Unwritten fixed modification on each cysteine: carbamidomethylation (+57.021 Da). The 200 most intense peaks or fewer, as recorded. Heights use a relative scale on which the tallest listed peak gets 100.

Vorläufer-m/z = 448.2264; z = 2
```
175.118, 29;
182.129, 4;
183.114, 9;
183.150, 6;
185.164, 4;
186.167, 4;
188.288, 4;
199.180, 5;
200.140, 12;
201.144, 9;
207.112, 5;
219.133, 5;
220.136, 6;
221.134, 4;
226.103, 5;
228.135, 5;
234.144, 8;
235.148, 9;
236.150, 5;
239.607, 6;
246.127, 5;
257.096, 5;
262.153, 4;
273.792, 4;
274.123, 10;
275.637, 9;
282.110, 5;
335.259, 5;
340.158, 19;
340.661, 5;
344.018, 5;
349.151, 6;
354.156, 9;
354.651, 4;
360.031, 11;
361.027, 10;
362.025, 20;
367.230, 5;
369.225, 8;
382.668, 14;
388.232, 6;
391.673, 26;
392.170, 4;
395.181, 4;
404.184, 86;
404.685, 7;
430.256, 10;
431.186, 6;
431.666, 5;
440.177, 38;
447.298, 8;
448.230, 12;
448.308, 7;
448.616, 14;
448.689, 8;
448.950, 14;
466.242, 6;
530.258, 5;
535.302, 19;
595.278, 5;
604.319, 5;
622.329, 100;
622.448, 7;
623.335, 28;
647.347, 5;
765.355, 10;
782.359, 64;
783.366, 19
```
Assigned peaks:
175.118,y1 +R
388.232,y3 +NV
535.302,y4 +F
622.329,y5 +S
782.359,y6 +C
274.123,b2 +LC
604.319,y5-H2O
246.127,a2
448.230,precursor(2+)
349.151,int SFN
623.335,y5 isotope
783.366,y6 isotope
Peptide: LCSFNVR [0.98]
Modified residues: only the fixed ones
Molecular formula: C38H62N12O11S
Mass error: +0.1 ppm
Cleavages seen: 5 of 6
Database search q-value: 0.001
Neutral mass: 894.438 Da
Order taken from the database: N5-V6

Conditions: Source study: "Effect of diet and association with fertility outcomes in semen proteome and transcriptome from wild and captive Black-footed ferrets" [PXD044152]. Origin (species): Mustela nigripes. Recorded for this sample: material: semen (pooled by diet group); method: C18 nanoLC 60 min, Orbitrap Exploris 480, data-dependent acquisition. Digestion protease: trypsin.